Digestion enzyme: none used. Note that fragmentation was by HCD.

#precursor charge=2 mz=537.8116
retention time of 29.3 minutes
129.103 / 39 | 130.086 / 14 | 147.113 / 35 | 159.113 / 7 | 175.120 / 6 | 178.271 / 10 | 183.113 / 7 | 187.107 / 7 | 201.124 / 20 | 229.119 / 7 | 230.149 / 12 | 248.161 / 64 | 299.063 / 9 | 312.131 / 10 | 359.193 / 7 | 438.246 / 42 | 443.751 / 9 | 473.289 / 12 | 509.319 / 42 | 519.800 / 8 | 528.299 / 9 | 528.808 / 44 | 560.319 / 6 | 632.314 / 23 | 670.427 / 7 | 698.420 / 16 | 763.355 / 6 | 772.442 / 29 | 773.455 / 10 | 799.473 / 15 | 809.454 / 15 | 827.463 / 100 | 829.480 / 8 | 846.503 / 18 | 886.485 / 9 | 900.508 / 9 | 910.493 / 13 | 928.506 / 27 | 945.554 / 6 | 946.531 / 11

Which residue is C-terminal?
K (lysine).

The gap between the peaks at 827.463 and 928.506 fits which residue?
Taking the difference yields 101.043, in agreement with threonine (T), residue mass 101.048.

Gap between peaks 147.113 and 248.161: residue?
A residue mass of 101.048, that of threonine (T), matches the observed gap of 101.048.

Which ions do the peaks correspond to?
827.463: b7, 248.161: y2, 528.808: p-H2O^2+, 129.103: y1-H2O, 147.113: y1, 928.506: b8, 201.124: a2, 846.503: y7, 698.420: b6, 809.454: b7-H2O, 799.473: a7, 130.086: y1-NH3, 910.493: b8-H2O, 230.149: y2-H2O, 473.289: y8^2+, 829.480: y7-NH3, 229.119: b2, 670.427: a6, 359.193: y3-H2O

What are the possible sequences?
EVLRTVETK
ID confidence: 99%